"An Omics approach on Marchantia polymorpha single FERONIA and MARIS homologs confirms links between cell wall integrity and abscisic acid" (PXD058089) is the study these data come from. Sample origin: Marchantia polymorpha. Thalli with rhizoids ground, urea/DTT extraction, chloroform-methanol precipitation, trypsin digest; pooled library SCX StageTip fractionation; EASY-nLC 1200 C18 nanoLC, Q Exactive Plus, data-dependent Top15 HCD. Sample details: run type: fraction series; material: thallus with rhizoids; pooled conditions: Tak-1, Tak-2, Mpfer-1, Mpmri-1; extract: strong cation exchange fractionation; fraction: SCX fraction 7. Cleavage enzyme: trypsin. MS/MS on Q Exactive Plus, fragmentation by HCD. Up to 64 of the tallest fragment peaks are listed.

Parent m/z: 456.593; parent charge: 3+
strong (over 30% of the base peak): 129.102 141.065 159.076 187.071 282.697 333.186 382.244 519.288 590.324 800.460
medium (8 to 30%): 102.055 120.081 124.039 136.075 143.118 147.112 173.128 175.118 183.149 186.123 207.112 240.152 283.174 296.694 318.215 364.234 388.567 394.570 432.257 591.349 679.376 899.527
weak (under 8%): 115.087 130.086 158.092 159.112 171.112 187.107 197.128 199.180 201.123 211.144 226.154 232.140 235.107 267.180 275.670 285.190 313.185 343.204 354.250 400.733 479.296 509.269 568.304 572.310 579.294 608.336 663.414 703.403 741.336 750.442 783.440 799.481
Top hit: GEPGKVPIASVTGR, probability 99%
Modified residues: none | Molecular formula: C59H102N18O19 | Calculated mass: 1366.7569 Da | Taxon: Marchantia polymorpha | Measured neutral mass: 1366.757 Da | Order taken from the database: G1-E2, P3-K5
Fragment assignments: 175.118: y1; 232.140: y2; 333.186: y3; 432.257: y4; 519.288: y5; 590.324: y6; 703.403: y7; 800.460: y8; 400.733: y8++; 899.527: y9; 591.349: y12++; 394.570: y12+++; 187.071: b2; 568.304: b6; 158.092: y1-NH3; 572.310: y6-H2O; 343.204: y7-H2O++; 783.440: y8-NH3; 159.076: a2; 159.112: int(SV-CO); 173.128: int(VT-CO); 183.149: int(PI-CO); 186.123: int(GK); 187.107: int(SV); 197.128: int(VP); 201.123: int(VT); 211.144: int(PI); 283.174: int(PGK); 285.190: int(GKV); 382.244: int(PGKV); 479.296: int(PGKVP); 102.055: E immonium